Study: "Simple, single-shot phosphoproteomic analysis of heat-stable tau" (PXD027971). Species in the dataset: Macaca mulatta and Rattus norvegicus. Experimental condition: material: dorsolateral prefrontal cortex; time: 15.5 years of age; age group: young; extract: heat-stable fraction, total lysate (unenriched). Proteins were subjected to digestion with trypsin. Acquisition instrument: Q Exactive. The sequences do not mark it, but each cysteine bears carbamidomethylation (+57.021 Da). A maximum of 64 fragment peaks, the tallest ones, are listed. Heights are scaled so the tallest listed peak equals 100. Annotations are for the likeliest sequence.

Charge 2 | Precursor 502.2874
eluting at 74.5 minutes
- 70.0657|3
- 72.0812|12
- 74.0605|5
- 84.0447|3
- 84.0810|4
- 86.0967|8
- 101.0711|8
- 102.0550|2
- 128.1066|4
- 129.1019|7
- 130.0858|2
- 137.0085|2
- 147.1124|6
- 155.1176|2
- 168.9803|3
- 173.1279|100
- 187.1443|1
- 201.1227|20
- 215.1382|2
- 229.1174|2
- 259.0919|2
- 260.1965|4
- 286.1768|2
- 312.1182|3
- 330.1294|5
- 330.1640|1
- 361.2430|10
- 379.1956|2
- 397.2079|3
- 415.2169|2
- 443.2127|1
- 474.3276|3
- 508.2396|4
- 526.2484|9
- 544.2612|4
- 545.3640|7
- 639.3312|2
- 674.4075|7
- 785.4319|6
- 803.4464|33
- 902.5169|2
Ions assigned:
- 147.1124: y1
- 260.1965: y2
- 361.2430: y3
- 474.3276: y4
- 545.3640: y5
- 674.4075: y6
- 803.4464: y7
- 902.5169: y8
- 201.1227: b2
- 330.1640: b3
- 129.1019: y1-H2O
- 130.0858: y1-NH3
- 785.4319: y7-H2O
- 74.0605: a1
- 173.1279: a2
- 187.1443: internal LT-CO
- 215.1382: internal LT
- 229.1174: internal VE
- 259.0919: internal EE
- 286.1768: internal ALT
- 312.1182: internal EEA-H2O
- 330.1294: internal EEA
- 415.2169: internal EALT
- 443.2127: internal EEAL
- 72.0812: imm V
- 84.0447: imm E-H2O
- 84.0810: imm K-NH3
- 86.0967: imm L/I
- 102.0550: imm E
Interpretation: TVEEALTIK
Probability correct: 99%
Next best: -
Modifications: none
Chemical formula: C44H78N10O16
Precursor mass error: +0.5 ppm
Bond coverage: 8 of 8
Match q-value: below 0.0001
Order not shown by the fragments: none